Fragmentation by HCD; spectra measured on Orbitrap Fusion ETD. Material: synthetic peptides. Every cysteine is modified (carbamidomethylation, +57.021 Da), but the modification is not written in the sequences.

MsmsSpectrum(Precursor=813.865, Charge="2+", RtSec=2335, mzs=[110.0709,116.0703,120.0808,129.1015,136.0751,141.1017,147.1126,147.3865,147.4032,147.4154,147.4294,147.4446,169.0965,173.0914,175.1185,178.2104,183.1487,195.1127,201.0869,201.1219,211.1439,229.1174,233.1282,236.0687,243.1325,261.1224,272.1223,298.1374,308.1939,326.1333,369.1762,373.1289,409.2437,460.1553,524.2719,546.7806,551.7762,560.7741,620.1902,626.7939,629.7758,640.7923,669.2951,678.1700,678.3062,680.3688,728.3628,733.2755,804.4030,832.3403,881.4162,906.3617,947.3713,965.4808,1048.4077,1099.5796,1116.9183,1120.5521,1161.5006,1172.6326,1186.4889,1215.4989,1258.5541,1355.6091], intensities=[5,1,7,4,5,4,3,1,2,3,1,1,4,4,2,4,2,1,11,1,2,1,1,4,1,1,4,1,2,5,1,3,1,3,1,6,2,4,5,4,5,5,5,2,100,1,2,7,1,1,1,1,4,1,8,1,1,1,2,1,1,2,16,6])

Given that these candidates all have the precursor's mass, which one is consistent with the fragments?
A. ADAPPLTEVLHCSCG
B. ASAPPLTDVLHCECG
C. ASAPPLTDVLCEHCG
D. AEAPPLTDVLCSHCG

Pick D, AEAPPLTDVLCSHCG.

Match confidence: 0.99
Peaks accounted for: 110.0709 -> Imm-H | 141.1017 -> internal AP-CO | 169.0965 -> internal AP | 173.0914 -> a2+ | 183.1487 -> internal PL-CO | 195.1127 -> internal PP | 201.0869 -> b2+ | 211.1439 -> internal PL | 236.0687 -> y2+ | 272.1223 -> b3+ | 298.1374 -> internal EAP | 308.1939 -> internal PPL | 369.1762 -> b4+ | 373.1289 -> y3+ | 409.2437 -> internal PPLT | 460.1553 -> y4+ | 524.2719 -> internal PPLTD | 620.1902 -> y5+ | 629.7758 -> y11++ | 669.2951 -> y12-H2O++ | 678.3062 -> y12++ | 680.3688 -> b7+ | 733.2755 -> y6+ | 832.3403 -> y7+ | 947.3713 -> y8+ | 1048.4077 -> y9+ | 1161.5006 -> y10+ | 1258.5541 -> y11+ | 1355.6091 -> y12+